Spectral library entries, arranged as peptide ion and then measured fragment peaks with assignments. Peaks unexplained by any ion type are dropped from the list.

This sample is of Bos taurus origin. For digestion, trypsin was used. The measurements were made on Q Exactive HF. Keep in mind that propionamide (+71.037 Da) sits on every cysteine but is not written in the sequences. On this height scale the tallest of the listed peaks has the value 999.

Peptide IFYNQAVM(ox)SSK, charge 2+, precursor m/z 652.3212
120.081 705 immonium F
129.103 290 y1-18
136.076 353 immonium Y
147.112 334 y1
233.164 999 a2
261.158 738 b2
468.209 267 y4
567.279 185 y5
638.319 221 y6
766.375 204 y7
880.415 551 y8
1043.470 462 y9
Confidence in the match: 99%

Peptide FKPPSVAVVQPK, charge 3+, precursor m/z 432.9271
101.071 147 immonium Q
120.081 530 immonium F
129.102 764 y1-18
130.086 182 y1-17
143.118 297 internal VA-28
147.113 407 y1
171.113 187 internal VA
171.149 75 internal VV-28
195.113 61 internal PP
199.145 73 internal VV
226.155 139 y2-18
228.134 155 internal VQ
244.165 999 y2
264.134 195 internal PPS-18
270.152 76 b5-18^2+
270.182 70 internal VAV
276.171 80 b2
282.145 338 internal PPS
354.214 142 y3-18
355.197 237 y3-17
372.222 93 y3
381.213 104 internal PPSV
452.250 75 internal PPSVA
471.293 526 y4
511.302 133 y10^2+
539.296 114 b5-18
540.284 142 b5-17
557.307 131 b5
570.361 410 y5
639.349 102 b6-17
641.395 457 y6
656.375 103 b6
727.411 85 b7
Confidence in the match: 99%

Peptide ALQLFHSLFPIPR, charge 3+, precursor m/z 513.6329
110.072 156 immonium H
120.081 999 immonium F
157.134 546 a2
158.093 128 y1-17
175.119 162 y1
185.129 214 b2
272.172 166 y2
285.137 103 internal FH
313.190 77 b3
482.309 551 y4
483.780 133 y8^2+
629.376 156 y5
669.370 179 y11-17^2+
797.427 137 b7
829.487 236 y7
Confidence in the match: 99%

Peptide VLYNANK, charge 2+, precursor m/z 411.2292
72.081 999 immonium V
84.081 174 immonium K-17
86.097 951 immonium L/I
129.103 327 y1-18
130.087 61 y1-17
136.076 169 immonium Y
147.113 160 y1
185.165 789 a2
213.160 201 b2
261.156 91 y2
278.114 97 internal YN
332.195 91 y3
609.299 380 y5
722.382 103 y6
Confidence in the match: 99%

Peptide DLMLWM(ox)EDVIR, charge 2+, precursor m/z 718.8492
102.055 121 immonium E
104.053 358 immonium M
159.092 164 immonium W
175.119 404 y1
201.123 557 a2
217.137 192 internal LM-28
229.118 999 b2
245.130 75 internal LM
288.204 84 y2
360.159 513 b3
473.240 112 b4
474.217 99 y7-17^2+
482.730 147 y7^2+
502.299 99 y4
539.268 109 y8^2+
631.342 195 y5
714.374 244 y6-64
778.372 353 y6
964.453 629 y7
1013.538 281 y8-64
1077.536 269 y8
1144.586 106 y9-64
1208.581 98 y9
Confidence in the match: 99%

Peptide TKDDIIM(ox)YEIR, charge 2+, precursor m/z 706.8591
175.119 999 y1
212.140 324 b2-18
230.150 715 b2
288.202 639 y2
345.178 231 b3
460.206 355 b4
656.332 241 y10^2+
674.859 468 parent-64^2+
727.343 325 y5
776.435 424 y6-64
840.432 562 y6
953.510 301 y7
1183.573 730 y9
Confidence in the match: 99%